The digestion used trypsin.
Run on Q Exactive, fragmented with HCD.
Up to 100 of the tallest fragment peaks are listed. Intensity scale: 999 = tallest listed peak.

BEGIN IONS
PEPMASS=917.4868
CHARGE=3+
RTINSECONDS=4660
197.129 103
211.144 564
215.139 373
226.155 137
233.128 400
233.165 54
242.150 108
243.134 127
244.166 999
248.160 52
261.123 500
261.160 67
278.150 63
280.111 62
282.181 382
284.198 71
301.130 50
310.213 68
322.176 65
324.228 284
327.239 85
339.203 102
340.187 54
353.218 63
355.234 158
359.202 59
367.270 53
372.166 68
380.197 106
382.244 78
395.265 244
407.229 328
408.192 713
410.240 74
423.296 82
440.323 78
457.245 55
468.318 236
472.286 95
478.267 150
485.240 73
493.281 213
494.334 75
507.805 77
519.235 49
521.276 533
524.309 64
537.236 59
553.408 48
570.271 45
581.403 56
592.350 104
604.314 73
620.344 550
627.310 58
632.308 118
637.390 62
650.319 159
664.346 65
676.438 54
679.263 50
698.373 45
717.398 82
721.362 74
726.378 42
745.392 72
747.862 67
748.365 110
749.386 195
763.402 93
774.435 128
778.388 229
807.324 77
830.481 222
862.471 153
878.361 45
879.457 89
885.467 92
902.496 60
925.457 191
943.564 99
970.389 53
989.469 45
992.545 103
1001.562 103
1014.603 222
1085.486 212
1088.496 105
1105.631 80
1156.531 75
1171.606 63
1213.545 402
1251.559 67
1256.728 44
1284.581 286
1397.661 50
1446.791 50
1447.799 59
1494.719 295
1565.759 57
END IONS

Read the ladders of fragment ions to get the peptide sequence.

The precursor has m/z 917.4868 and charge 3+, which gives a neutral mass of 2749.439 Da.

The y-ion series, read from the C-terminus, with a start of 19.018 (water plus a proton):
y2 244.166: +225.148 = a gap that may be K + P (this step gives no order)
y3 407.229: +163.063 = Y
y4 478.267: +71.038 = A
y5 664.346: +186.079 = W
y6 721.362: +57.016 = G
y7 778.388: +57.026 = G
y8 925.457: +147.069 = F
y9 1085.486: +160.029 = C(+57.02)
y10 1156.531: +71.045 = A
y11 1213.545: +57.014 = G
y12 1284.581: +71.036 = A
y13 1397.661: +113.080 = L/I
y14 1494.719: +97.058 = P
y15 1565.759: +71.040 = A
Between the last y ion and the whole peptide (MH+): 1184.69 = a stretch that the mass alone does not identify

b ladder (N-terminus first), start = proton (1.007):
b2 243.134: +242.127 = a gap that may be E + L/I, or K + N (this step gives no order)
b3 340.187: +97.053 = P
b5 650.319: +310.132 = a gap that may be F + Y (this step gives no order)
b6 763.402: +113.083 = L/I
b7 862.471: +99.069 = V
b 1256.728: +394.257 = a stretch that the mass alone does not identify

Across the two ladders, b 862.471 to the complement of y 1565.759: 323.22 = a stretch that the mass alone does not identify

Partial sequence: <242.127>P<310.132>LV<323.22>APLAGAC(cam)FGGWAY<225.148>. L is written for L/I.

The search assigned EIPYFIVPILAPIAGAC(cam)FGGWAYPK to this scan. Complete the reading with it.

EI weighs 242.127, for the gap of 242.127.
YF weighs 310.132, for the gap of 310.132.
PIL weighs 323.221, for the gap of 323.22.
PK weighs 225.148, for the gap of 225.148.
The peptide's calculated mass is 2749.434 Da.

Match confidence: almost certain, 99%
Fragment matches:
ion	m/z
a2	215.139
y2-H2O	226.155
IAG internal	242.150
b2	243.134
y2	244.166
LAP internal	282.181
GGW internal	301.130
IVP internal	310.213
b3-H2O	322.176
PIL internal	324.228
PIAG internal	339.203
b3	340.187
APIA internal	353.218
GGWA internal	372.166
PILA internal	395.265
y3	407.229
PYF internal	408.192
PIAGA internal	410.240
IVPI internal	423.296
y4	478.267
b4-H2O	485.240
IPYF internal	521.276
PIAGAC(cam) internal	570.271
PYFIV internal	620.344
b5-H2O	632.308
b5	650.319
y5	664.346
PYFIVP internal	717.398
y6	721.362
b6-H2O	745.392
y14++	747.862
y14++ isotope	748.365
b6	763.402
y7	778.388
b7	862.471
y8	925.457
y9	1085.486
y10	1156.531
y11	1213.545
b11	1256.728
y12	1284.581
y13	1397.661
y14	1494.719
y15	1565.759